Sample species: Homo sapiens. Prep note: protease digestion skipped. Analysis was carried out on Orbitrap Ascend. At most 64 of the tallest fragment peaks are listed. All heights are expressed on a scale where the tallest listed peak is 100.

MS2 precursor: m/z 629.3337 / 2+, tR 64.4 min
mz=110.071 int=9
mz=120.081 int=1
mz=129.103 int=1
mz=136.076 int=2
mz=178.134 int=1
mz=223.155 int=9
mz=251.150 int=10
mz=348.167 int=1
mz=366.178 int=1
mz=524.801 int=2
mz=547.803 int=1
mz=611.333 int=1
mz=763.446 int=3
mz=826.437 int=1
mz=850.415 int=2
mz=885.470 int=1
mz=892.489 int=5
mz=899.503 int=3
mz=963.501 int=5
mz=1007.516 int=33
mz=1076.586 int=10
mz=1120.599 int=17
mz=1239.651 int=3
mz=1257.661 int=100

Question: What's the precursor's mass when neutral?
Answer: In daltons, 1256.653, from (m/z − 1.00728) × 2.

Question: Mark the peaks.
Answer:
* 763.446 = y6
* 892.489 = y7 +E
* 1007.516 = y8 +D
* 1120.599 = y9 +L
* 251.150 = b2 +HL
* 366.178 = b3 +D
* 850.415 = b7
* 963.501 = b8 +L
* 1076.586 = b9 +L
* 348.167 = b3-H2O
* 223.155 = a2
* 1257.661 = p
* 110.071 = imm(H)
* 136.076 = imm(Y)

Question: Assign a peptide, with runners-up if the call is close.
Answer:
- HLDEAQRLLY	firm